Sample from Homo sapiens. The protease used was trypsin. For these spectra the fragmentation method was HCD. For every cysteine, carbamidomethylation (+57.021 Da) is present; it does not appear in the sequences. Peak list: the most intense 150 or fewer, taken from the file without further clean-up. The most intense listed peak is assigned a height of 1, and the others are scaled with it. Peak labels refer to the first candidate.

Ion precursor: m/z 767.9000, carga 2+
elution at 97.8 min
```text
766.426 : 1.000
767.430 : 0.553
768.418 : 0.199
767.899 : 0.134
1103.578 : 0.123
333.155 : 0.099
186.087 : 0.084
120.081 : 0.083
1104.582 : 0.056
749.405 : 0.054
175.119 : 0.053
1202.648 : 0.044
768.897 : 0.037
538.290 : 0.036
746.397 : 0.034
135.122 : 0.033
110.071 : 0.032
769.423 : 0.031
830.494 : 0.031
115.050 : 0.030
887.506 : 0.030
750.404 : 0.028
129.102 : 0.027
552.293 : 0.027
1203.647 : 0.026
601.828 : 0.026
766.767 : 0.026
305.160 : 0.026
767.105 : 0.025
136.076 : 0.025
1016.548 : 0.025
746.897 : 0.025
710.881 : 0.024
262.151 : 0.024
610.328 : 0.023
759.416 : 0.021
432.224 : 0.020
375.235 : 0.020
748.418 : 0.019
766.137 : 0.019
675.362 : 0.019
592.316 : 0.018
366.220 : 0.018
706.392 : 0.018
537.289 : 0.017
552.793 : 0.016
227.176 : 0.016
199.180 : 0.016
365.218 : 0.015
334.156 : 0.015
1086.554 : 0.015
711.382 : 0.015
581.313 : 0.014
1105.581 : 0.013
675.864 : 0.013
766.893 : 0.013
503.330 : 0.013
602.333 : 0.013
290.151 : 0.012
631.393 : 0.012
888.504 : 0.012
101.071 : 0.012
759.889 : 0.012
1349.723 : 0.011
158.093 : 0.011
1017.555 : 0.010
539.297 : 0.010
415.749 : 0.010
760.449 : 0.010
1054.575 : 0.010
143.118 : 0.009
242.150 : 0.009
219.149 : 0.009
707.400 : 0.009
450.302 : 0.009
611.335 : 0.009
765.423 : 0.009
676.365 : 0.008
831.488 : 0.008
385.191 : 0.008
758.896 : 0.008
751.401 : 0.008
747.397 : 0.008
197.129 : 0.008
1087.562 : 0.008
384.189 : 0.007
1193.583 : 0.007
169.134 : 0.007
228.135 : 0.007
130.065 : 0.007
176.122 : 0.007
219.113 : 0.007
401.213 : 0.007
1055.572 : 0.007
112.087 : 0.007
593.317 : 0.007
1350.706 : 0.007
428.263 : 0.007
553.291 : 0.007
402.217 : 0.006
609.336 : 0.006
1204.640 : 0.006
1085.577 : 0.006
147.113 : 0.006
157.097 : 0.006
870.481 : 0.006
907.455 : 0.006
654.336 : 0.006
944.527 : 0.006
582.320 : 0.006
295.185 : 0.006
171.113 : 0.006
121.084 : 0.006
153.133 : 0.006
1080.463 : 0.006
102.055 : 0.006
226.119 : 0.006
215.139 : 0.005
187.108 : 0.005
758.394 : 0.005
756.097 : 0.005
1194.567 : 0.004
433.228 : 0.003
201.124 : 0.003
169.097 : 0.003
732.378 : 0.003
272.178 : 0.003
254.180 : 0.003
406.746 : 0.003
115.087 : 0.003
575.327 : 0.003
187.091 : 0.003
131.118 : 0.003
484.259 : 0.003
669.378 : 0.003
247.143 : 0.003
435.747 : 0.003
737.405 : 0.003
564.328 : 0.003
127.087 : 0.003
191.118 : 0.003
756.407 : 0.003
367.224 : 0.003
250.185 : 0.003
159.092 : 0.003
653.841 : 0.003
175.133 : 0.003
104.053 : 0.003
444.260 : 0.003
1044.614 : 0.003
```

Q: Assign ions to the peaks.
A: 101.071 imm(Q), 102.055 imm(E), 112.087 imm(R-NH3), 115.050 b1, 120.081 imm(F), 121.084 imm(F) isotope, 158.093 a2, 169.097 int. VS-H2O, 175.119 y1, 176.122 y1 isotope, 186.087 b2, 187.091 b2 isotope, 187.108 int. VS, 191.118 int. AF-CO, 201.124 int. LS, 219.113 int. AF, 219.149 int. FV-CO, 247.143 int. FV, 262.151 y2, 305.160 a3, 333.155 b3, 334.156 b3 isotope, 375.235 y3, 432.224 b4, 433.228 b4 isotope, 435.747 y7-NH3++, 444.260 y7++, 503.330 y4, 552.293 y9++, 552.793 y9++ isotope, 553.291 y9++ 2nd isotope, 601.828 y10++, 602.333 y10++ isotope, 631.393 y5, 675.362 y11++, 675.864 y11++ isotope, 676.365 y11++ 2nd isotope, 710.881 y12++, 711.382 y12++ isotope, 758.896 p-H2O++, 767.899 p++, 870.481 y7-NH3, 887.506 y7, 888.504 y7 isotope, 1016.548 y8, 1017.555 y8 isotope, 1085.577 y9-H2O, 1086.554 y9-NH3, 1087.562 y9-NH3 isotope, 1103.578 y9, 1104.582 y9 isotope, 1105.581 y9 2nd isotope, 1202.648 y10, 1203.647 y10 isotope, 1349.723 y11

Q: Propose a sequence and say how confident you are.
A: (carb)-AAFVSEQQQKLSR, 99%

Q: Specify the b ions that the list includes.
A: b1, b2, b3 and b4.

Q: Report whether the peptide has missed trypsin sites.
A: 1: after K10.

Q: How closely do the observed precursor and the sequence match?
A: Referenced to the computed m/z of 767.9023, the error is -2.9 ppm.